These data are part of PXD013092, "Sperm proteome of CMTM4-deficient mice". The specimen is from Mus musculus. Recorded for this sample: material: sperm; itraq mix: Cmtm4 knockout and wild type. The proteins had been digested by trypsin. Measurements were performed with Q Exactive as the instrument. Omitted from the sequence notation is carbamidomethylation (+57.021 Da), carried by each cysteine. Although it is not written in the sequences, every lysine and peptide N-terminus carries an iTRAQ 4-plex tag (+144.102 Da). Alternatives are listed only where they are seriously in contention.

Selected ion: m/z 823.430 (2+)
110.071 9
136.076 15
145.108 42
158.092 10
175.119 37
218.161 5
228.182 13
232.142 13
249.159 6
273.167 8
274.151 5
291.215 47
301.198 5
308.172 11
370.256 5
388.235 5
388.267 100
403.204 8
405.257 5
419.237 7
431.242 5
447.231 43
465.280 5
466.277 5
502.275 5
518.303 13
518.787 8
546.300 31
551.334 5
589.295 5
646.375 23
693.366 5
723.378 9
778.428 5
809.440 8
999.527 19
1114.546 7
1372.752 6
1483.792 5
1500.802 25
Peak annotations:
291.215 → y1+
388.267 → y2+
551.334 → y3+
232.142 → b1+
447.231 → b3+
546.300 → b4+
693.366 → b5+
370.256 → y2-H2O+
419.237 → a3+
518.303 → a4+
136.076 → imm Y
145.108 → whole tag
Best candidate: STNVFNNSSYPK
Certainty: 90%
PTMs: only the fixed ones
Explained intensity: 55%
Bond coverage: 7 of 11
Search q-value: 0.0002
Protein's organism: Mus musculus
Stretches of unproven order: T2-N3, N6-S9